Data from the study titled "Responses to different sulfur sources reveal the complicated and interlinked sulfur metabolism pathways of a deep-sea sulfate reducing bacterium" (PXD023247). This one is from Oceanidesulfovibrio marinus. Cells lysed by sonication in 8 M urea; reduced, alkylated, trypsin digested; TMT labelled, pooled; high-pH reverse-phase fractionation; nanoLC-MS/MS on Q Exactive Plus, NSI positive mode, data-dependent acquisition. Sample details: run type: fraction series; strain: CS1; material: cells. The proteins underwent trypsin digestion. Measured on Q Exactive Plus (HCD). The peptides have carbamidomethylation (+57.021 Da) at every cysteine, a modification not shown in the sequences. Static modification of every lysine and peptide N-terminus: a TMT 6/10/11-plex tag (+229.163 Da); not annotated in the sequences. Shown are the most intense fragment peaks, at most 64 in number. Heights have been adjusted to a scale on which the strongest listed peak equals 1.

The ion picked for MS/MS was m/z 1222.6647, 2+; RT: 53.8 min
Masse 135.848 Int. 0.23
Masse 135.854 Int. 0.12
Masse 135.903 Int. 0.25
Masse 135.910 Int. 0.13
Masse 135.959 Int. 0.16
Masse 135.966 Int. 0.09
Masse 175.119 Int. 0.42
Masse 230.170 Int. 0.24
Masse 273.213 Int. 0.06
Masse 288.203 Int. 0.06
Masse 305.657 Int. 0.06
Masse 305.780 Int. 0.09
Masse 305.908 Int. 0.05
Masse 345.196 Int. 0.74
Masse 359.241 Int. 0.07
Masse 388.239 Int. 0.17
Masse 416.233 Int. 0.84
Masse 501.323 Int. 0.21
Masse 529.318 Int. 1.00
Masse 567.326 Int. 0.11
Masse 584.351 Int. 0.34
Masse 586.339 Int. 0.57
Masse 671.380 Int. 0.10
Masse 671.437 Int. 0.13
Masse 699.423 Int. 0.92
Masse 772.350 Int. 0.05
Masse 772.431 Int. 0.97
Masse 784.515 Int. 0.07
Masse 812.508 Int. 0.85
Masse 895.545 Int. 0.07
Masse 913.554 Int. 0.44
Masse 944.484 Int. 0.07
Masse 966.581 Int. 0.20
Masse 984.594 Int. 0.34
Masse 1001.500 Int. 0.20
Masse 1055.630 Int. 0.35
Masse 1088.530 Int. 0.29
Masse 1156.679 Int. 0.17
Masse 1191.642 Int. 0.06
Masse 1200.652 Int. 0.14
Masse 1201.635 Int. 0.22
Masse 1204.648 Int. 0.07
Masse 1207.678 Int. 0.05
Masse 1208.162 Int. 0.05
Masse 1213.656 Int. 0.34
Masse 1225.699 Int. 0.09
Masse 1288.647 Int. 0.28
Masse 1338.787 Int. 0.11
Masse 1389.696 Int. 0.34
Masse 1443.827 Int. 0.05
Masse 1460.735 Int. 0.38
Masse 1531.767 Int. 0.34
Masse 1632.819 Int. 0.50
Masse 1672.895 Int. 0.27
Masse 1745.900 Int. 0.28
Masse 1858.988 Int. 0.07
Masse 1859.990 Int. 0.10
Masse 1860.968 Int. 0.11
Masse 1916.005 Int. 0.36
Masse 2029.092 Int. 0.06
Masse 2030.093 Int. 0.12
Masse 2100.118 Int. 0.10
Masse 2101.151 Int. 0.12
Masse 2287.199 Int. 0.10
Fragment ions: 175.119 y1 +R, 288.203 y2 +L, 359.241 y3 +A, 584.351 y5 +PQ, 671.380 y6 +S, 772.431 y7 +T, 944.484 y9 +GD, 1001.500 y10 +G, 1088.530 y11 +S, 1288.647 y13 +SL, 1389.696 y14 +T, 1460.735 y15 +A, 1531.767 y16 +A, 1632.819 y17 +T, 1745.900 y18 +L, 1858.988 y19 +L, 1916.005 y20 +G, 2029.092 y21 +I, 2100.118 y22 +A, 345.196 b1 +D, 416.233 b2 +A, 529.318 b3 +I, 586.339 b4 +G, 699.423 b5 +L, 812.508 b6 +L, 913.554 b7 +T, 984.594 b8 +A, 1055.630 b9 +A, 1156.679 b10 +T, 1443.827 b13 +SLS, 1672.895 b16 +GGD, 1860.968 b18 +TS, 567.326 y5-NH3, 895.545 b7-H2O, 966.581 b8-H2O, 1225.699 b11-H2O, 1338.787 b12-H2O, 388.239 a2, 501.323 a3, 784.515 a6, 1213.656 precursor-H2O²⁺, 230.170 tag ion, 1859.990 y19 13C, 2030.093 y21 13C
First choice: DAIGLLTAATSLSGGDTSPQALR - 99%
Modifications: only the fixed ones
Elemental formula: C101[13C]4H179N28[15N]O37
Calculated monoisotopic mass: 2443.3121 Da
Mass error: +1.1 ppm
Backbone bonds with an ion: 19 of 22
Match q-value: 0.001
Precursor neutral mass: 2443.315 Da
Peptide ends: one end was not made by the enzyme